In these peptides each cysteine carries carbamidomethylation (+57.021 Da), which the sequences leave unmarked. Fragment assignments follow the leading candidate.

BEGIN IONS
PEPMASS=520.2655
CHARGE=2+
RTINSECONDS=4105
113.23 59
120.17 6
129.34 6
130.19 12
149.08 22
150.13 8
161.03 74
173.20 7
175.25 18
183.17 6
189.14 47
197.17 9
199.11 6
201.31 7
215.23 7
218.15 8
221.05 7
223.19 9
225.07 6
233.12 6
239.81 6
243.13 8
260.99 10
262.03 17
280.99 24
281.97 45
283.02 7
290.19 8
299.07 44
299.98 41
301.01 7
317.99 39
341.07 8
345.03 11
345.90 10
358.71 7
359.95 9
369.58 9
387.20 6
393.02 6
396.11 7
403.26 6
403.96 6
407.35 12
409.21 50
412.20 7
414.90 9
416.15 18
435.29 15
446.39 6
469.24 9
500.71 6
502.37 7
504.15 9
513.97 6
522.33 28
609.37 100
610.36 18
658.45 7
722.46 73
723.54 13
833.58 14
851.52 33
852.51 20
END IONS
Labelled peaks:
y1 175.25
y3 409.21
y4 522.33
y5 609.37
y6 722.46
y7 851.52
b2 189.14
a2 161.03
a3 290.19
a4 403.26
y2 or y4(2+) 262.03
Imm-F 120.17
y5+i 610.36
y6+i 723.54
y7+i 852.51
Best match: GMELSLFSR
How sure: 0.99
PTMs: none | Formula: C45H74N12O14S | Monoisotopic mass: 1038.5168 Da | Precursor mass error: -0.4 ppm | Intensity explained: 45% | Cleavages seen: 6 of 8 | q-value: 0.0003 | Source protein: Phosphogluconate dehydratase (edd, A0AAX3WNH0) | Protein positions: 123-131 | Neutral mass: 1038.516 Da

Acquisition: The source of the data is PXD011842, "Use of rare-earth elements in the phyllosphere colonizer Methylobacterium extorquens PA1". Taxonomy: Methylorubrum extorquens PA1. Conditions of this sample: strain: PA1; material: bacterial cells. Enzymatic digestion was performed using trypsin. These are HCD spectra acquired on Orbitrap Fusion. Fragment masses are of low resolution, good to about 0.5 m/z.